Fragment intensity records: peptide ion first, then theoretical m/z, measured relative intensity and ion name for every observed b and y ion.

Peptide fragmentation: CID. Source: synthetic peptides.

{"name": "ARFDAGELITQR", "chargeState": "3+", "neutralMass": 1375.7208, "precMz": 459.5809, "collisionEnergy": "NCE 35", "msms": [[404.225, 999, "y3"], [430.717, 739, "b8²⁺"], [487.259, 619, "b9²⁺"], [517.309, 609, "y4"], [747.342, 290, "b7"], [860.426, 260, "b8"], [537.783, 220, "b10²⁺"], [315.700, 210, "y5²⁺"], [374.175, 170, "b7²⁺"], [259.158, 140, "y4²⁺"], [303.178, 130, "y2"], [630.393, 100, "y5"], [601.812, 60, "b11²⁺"], [444.251, 40, "y8²⁺"], [561.278, 30, "b5"], [618.299, 30, "b6"], [175.119, 20, "y1"], [408.732, 20, "y7²⁺"], [490.241, 20, "b4"], [202.616, 10, "y3²⁺"], [309.653, 10, "b6²⁺"], [375.214, 10, "b3"], [575.299, 10, "y10²⁺"]]}

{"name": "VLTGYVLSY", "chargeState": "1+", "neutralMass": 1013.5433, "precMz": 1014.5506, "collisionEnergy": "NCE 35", "msms": [[746.445, 999, "b7"], [633.361, 877, "b6"], [833.477, 622, "b8"], [534.292, 347, "b5"], [802.398, 255, "y7"], [701.350, 245, "y6"], [481.266, 41, "y4"], [644.329, 41, "y5"], [915.482, 31, "y8"], [382.197, 10, "y3"]]}

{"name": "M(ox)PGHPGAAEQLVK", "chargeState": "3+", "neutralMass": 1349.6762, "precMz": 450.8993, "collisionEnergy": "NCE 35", "msms": [[602.793, 999, "b12²⁺"], [439.176, 859, "b4"], [553.801, 490, "y11²⁺"], [456.761, 390, "y9²⁺"], [616.366, 180, "y5"], [487.324, 170, "y4"], [687.404, 150, "y6"], [758.441, 130, "y7"], [297.129, 120, "b6²⁺"], [815.462, 110, "y8"], [246.181, 100, "y2"], [147.113, 90, "y1"], [332.647, 90, "b7²⁺"], [553.258, 90, "b11²⁺"], [359.265, 80, "y3"], [912.515, 80, "y9"], [344.205, 70, "y6²⁺"], [368.166, 50, "b8²⁺"], [408.235, 40, "y8²⁺"], [432.687, 40, "b9²⁺"], [496.716, 40, "b10²⁺"], [245.095, 30, "b2"], [525.291, 30, "y10²⁺"], [593.250, 30, "b6"], [268.618, 20, "b5²⁺"], [302.117, 20, "b3"], [308.687, 20, "y5²⁺"], [379.724, 20, "y7²⁺"], [664.287, 20, "b7"], [220.092, 10, "b4²⁺"], [244.166, 10, "y4²⁺"]]}

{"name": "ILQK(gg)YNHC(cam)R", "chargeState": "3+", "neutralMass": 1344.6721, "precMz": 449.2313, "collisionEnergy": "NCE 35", "msms": [[560.259, 999, "y7²⁺"], [616.801, 619, "y8²⁺"], [496.230, 190, "y6²⁺"], [227.175, 170, "b2"], [437.743, 80, "b6²⁺"], [375.161, 50, "y5²⁺"], [335.150, 30, "y2"], [355.234, 30, "b3"], [472.209, 30, "y3"], [236.608, 20, "y3²⁺"], [586.251, 20, "y4"], [175.119, 10, "y1"], [293.629, 10, "y4²⁺"], [506.272, 10, "b7²⁺"]]}

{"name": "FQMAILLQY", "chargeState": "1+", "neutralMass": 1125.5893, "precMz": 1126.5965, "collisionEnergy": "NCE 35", "msms": [[945.523, 999, "b8"], [817.464, 839, "b7"], [704.380, 490, "b6"], [591.296, 180, "b5"], [851.470, 50, "y7"], [536.308, 40, "y4"], [649.392, 40, "y5"], [407.175, 20, "b3"], [478.212, 20, "b4"], [720.429, 20, "y6"]]}

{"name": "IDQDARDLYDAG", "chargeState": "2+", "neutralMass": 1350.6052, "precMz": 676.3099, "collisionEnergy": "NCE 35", "msms": [[638.794, 999, "b11²⁺"], [603.275, 749, "b10²⁺"], [1090.516, 200, "b9"], [927.453, 190, "b8"], [545.762, 100, "b9²⁺"], [472.204, 90, "b4"], [562.254, 90, "y10²⁺"], [425.167, 70, "y4"], [543.241, 60, "b5"], [262.103, 40, "y3"], [653.278, 40, "y6"], [699.342, 40, "b6"], [814.369, 40, "b7"], [880.416, 40, "y8"], [1205.543, 40, "b10"], [407.688, 30, "b7²⁺"], [464.230, 30, "b8²⁺"], [538.251, 30, "y5"], [809.379, 30, "y7"], [995.443, 30, "y9"], [350.175, 20, "b6²⁺"], [357.177, 20, "b3"], [619.768, 20, "y11²⁺"], [229.118, 10, "b2"], [1123.501, 10, "y10"], [1238.528, 10, "y11"]]}

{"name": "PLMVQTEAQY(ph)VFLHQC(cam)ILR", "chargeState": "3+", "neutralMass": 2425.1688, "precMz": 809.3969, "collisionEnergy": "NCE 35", "msms": [[1108.523, 999, "y17²⁺"], [929.440, 480, "y14²⁺"], [1043.003, 270, "y16²⁺"], [878.916, 140, "y13²⁺"], [826.435, 130, "y6"], [689.376, 110, "y5"], [993.469, 100, "y15²⁺"], [1165.065, 100, "y18²⁺"], [342.185, 90, "b3"], [1086.588, 80, "y8"], [778.876, 70, "y11²⁺"], [870.439, 70, "b8"], [413.721, 60, "y6²⁺"], [441.253, 60, "b4"], [569.312, 60, "b5"], [561.318, 50, "y4"], [869.407, 50, "b14²⁺"], [939.519, 50, "y7"], [543.797, 40, "y8²⁺"], [799.402, 40, "b7"], [670.359, 30, "b6"], [714.846, 30, "y10²⁺"], [814.394, 30, "y12²⁺"], [998.498, 30, "b9"], [470.263, 20, "y7²⁺"], [593.332, 20, "y9²⁺"], [1013.452, 20, "b16²⁺"], [1069.994, 20, "b17²⁺"], [1126.536, 20, "b18²⁺"], [1185.656, 20, "y9"], [1241.527, 20, "b10"], [1340.596, 20, "b11"], [1428.686, 20, "y10"], [288.203, 10, "y2"], [933.436, 10, "b15²⁺"]]}

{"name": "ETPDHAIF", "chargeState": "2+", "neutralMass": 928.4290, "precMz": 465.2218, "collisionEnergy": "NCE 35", "msms": [[443.177, 999, "b4"], [166.086, 320, "y1"], [699.346, 140, "y6"], [350.207, 110, "y3"], [764.357, 110, "b7"], [231.098, 40, "b2"], [279.170, 20, "y2"], [382.682, 20, "b7²⁺"], [651.273, 10, "b6"]]}

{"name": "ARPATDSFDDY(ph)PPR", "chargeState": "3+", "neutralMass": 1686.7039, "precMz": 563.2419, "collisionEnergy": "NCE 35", "msms": [[421.658, 999, "y6²⁺"], [660.251, 999, "b11²⁺"], [842.308, 940, "y6"], [423.709, 881, "b8²⁺"], [481.222, 881, "b9²⁺"], [538.708, 823, "y8²⁺"], [369.224, 705, "y3"], [727.281, 646, "y5"], [612.254, 529, "y4"], [364.144, 470, "y5²⁺"], [495.192, 470, "y7²⁺"], [699.342, 470, "b7"], [846.410, 411, "b8"], [730.790, 235, "y12²⁺"], [961.437, 176, "b9"], [228.146, 118, "b2"], [350.175, 118, "b7²⁺"], [497.283, 118, "b5"], [272.172, 59, "y2"], [396.235, 59, "b4"]]}

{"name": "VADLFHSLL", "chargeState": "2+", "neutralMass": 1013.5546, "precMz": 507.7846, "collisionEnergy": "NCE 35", "msms": [[844.456, 999, "y7"], [442.237, 969, "b8²⁺"], [883.467, 809, "b8"], [616.345, 430, "y5"], [286.140, 270, "b3"], [171.113, 210, "b2"], [729.429, 210, "y6"], [915.493, 180, "y8"], [399.224, 150, "b4"], [469.277, 140, "y4"], [683.351, 100, "b6"], [770.383, 70, "b7"], [546.292, 60, "b5"], [385.695, 50, "b7²⁺"], [422.732, 50, "y7²⁺"], [245.186, 40, "y2"], [332.218, 30, "y3"], [458.250, 30, "y8²⁺"]]}

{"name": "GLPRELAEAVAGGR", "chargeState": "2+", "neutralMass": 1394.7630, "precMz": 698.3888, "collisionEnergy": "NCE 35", "msms": [[530.305, 999, "y6"], [866.473, 862, "b8"], [613.336, 810, "y12²⁺"], [972.511, 694, "y10"], [843.468, 484, "y9"], [1036.579, 484, "b10"], [730.384, 473, "y8"], [1107.616, 337, "b11"], [937.510, 326, "b9"], [666.393, 305, "b6"], [659.347, 273, "y7"], [1221.659, 242, "b13"], [360.199, 158, "y4"], [424.267, 147, "b4"], [459.267, 147, "y5"], [553.309, 147, "b5"], [737.430, 147, "b7"], [1164.637, 126, "b12"], [669.878, 84, "y13²⁺"], [289.162, 63, "y3"], [469.259, 63, "b9²⁺"], [554.311, 42, "b11²⁺"], [564.810, 42, "y11²⁺"], [518.793, 32, "b10²⁺"], [611.333, 32, "b13²⁺"], [369.219, 21, "b7²⁺"], [486.759, 21, "y10²⁺"], [232.140, 11, "y2"], [330.177, 11, "y7²⁺"], [365.696, 11, "y8²⁺"], [433.740, 11, "b8²⁺"], [582.822, 11, "b12²⁺"], [1128.612, 11, "y11"]]}

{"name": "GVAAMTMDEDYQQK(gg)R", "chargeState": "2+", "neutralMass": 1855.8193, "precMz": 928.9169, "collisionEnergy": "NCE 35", "msms": [[1195.534, 999, "y8"], [1427.622, 719, "y10"], [836.437, 679, "y5"], [1326.574, 669, "y9"], [1080.507, 569, "y7"], [815.353, 559, "y12²⁺"], [673.374, 549, "y4"], [951.464, 509, "y6"], [545.315, 440, "y3"], [850.872, 360, "y13²⁺"], [779.835, 270, "y11²⁺"], [417.257, 230, "y2"], [1021.396, 210, "b10"], [1558.662, 180, "y11"], [1682.715, 180, "b14"], [777.327, 170, "b8"], [714.315, 160, "y10²⁺"], [430.212, 140, "b5"], [531.260, 140, "b6"], [900.406, 140, "y14²⁺"], [906.370, 130, "b9"], [1312.518, 120, "b12"], [662.300, 100, "b7"], [1184.460, 90, "b11"], [1440.577, 90, "b13"], [299.171, 60, "b4"], [841.861, 60, "b14²⁺"], [663.791, 50, "y9²⁺"], [598.271, 20, "y8²⁺"], [1629.700, 20, "y12"], [540.757, 10, "y7²⁺"]]}